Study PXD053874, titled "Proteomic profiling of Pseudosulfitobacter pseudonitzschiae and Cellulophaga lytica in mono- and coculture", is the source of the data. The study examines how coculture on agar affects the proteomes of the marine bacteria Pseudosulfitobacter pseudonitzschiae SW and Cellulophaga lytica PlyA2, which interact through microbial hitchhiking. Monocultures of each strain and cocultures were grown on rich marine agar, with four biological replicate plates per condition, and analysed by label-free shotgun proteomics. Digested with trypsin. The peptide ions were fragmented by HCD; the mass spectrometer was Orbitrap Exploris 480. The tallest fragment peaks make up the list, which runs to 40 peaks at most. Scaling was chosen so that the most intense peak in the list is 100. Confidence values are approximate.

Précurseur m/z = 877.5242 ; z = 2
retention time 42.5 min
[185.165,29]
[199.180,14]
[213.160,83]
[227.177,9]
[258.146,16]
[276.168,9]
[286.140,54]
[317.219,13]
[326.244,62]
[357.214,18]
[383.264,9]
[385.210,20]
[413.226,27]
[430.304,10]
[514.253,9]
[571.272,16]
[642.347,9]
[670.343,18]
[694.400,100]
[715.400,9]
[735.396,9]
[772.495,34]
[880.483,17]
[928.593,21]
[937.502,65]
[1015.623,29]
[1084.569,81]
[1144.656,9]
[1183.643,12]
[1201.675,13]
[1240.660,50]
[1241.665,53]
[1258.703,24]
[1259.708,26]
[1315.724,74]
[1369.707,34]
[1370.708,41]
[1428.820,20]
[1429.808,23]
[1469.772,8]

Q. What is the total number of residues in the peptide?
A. Its length is 19 residues.

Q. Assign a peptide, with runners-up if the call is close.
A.
- LVILGGGESGVGTALLGIK, 99%

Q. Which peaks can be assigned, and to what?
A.
185.165  a2
199.180  internal IL-CO
213.160  b2
227.177  internal IL
258.146  internal VGT
317.219  y3
326.244  b3
383.264  internal VILG
430.304  y4
772.495  y8
928.593  y10
1015.623  y11
1144.656  y12
1201.675  y13
1241.665  y14-NH3
1258.703  y14
1259.708  y14 isotope
1315.724  y15
1428.820  y16

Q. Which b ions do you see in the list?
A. b2 and b3.

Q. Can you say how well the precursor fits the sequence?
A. The m/z calculates to 877.5247, so the error is -0.6 ppm.